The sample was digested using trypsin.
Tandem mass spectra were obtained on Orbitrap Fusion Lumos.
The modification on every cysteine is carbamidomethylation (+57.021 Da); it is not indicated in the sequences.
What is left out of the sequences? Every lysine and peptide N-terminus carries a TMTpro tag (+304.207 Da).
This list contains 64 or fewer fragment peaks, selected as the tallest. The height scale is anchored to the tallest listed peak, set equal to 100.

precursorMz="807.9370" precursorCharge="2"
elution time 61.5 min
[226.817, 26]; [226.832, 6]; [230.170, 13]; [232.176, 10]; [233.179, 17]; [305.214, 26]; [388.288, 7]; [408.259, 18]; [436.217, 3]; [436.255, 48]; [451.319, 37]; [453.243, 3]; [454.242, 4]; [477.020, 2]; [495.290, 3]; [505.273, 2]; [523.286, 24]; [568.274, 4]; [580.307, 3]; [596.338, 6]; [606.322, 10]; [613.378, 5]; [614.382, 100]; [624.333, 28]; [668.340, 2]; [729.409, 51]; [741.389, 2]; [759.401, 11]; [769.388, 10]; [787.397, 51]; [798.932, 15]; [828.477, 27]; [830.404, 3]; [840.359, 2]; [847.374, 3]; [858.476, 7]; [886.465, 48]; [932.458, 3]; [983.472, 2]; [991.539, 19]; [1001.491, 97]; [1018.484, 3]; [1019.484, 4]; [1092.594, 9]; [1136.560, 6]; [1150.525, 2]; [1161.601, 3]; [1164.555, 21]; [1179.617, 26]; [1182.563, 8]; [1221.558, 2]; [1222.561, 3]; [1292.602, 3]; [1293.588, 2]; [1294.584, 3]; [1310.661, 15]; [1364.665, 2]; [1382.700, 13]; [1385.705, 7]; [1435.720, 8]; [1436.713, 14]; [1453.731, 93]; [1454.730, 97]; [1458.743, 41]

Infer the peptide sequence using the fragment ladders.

Precursor (2+) at m/z 807.9370: neutral mass 1613.859 Da.

y series read C-terminus first; origin at water plus a proton (19.018):
y1 451.319: +432.301 = K(+304.21)
y2 614.382: +163.063 = Y
y3 729.409: +115.027 = D
y4 828.477: +99.068 = V
y5 991.539: +163.062 = Y
y6 1092.594: +101.055 = T
y7 1179.617: +87.023 = S
Between the last y ion and the whole peptide (MH+): 435.25 = M with the terminal +304.21

b series read N-terminus first; origin at a proton (1.007):
b1 436.255: +435.248 = M with the terminal +304.21
b2 523.286: +87.031 = S
b3 624.333: +101.047 = T
b4 787.397: +163.064 = Y
b5 886.465: +99.068 = V
b6 1001.491: +115.026 = D
b7 1164.555: +163.064 = Y
From the last b ion to the whole peptide (MH+, less water): 432.30 = K(+304.21)

MSTYVDYK is the matched peptide, and its calculated mass is 1613.862 Da.

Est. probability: 99%
Labelled peaks: cleaved tag (305.214) | a1 (408.259) | b1 (436.255) | y1 (451.319) | a2 (495.290) | b2-H2O (505.273) | b2 (523.286) | a3 (596.338) | b3-H2O (606.322) | y2 (614.382) | b3 (624.333) | y3 (729.409) | a4 (759.401) | b4-H2O (769.388) | b4 (787.397) | parent-H2O++ (798.932) | y4 (828.477) | a5 (858.476) | b5 (886.465) | b6-H2O (983.472) | y5 (991.539) | b6 (1001.491) | y6 (1092.594) | a7 (1136.560) | y7-H2O (1161.601) | b7 (1164.555) | y7 (1179.617)